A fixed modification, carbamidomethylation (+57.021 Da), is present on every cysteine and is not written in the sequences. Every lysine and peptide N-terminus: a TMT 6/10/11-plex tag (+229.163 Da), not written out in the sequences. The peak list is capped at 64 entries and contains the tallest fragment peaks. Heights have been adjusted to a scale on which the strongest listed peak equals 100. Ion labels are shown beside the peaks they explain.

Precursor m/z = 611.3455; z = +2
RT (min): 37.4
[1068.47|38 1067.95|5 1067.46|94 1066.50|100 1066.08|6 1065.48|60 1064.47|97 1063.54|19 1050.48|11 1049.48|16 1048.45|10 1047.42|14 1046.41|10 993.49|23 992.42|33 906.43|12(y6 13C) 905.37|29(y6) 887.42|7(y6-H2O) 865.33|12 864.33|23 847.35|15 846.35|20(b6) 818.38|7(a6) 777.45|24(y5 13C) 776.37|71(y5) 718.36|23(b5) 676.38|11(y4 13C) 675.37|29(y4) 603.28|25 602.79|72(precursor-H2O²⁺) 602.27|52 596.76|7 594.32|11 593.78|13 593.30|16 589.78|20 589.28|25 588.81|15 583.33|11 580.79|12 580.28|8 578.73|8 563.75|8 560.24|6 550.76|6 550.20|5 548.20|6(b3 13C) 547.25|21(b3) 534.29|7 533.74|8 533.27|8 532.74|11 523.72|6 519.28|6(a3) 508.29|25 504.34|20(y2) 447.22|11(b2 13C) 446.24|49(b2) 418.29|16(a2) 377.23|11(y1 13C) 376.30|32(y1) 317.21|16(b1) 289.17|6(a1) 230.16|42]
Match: SETGNQK
How sure: fairly high
Modified residues: only the fixed ones; Elemental formula: C45[13C]8H90N12[15N]2O18; Calculated monoisotopic mass: 1220.6767 Da; Bonds covered: 5 of 6; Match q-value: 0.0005; Observed mass: 1220.676 Da; Residues whose order the peaks leave open: G4-N5

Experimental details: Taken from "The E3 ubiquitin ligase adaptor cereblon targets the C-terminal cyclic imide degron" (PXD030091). Organisms in this study: Homo sapiens and Bos taurus. The study maps C-terminal cyclic imide post-translational modifications in proteins and tests whether the E3 ligase adaptor cereblon recognises them as degrons. Proteomes of tissues (red blood cells, bovine lens) and human cell lines were profiled by TMT-labelled quantitative proteomics to see how cereblon regulates these modifications globally. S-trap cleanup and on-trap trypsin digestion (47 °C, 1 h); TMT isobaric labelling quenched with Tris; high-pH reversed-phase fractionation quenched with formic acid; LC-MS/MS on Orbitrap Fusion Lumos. Digest: trypsin. Acquisition details: instrument Orbitrap Fusion Lumos, fragmentation CID. Fragment masses are of low resolution, good to about 0.5 m/z.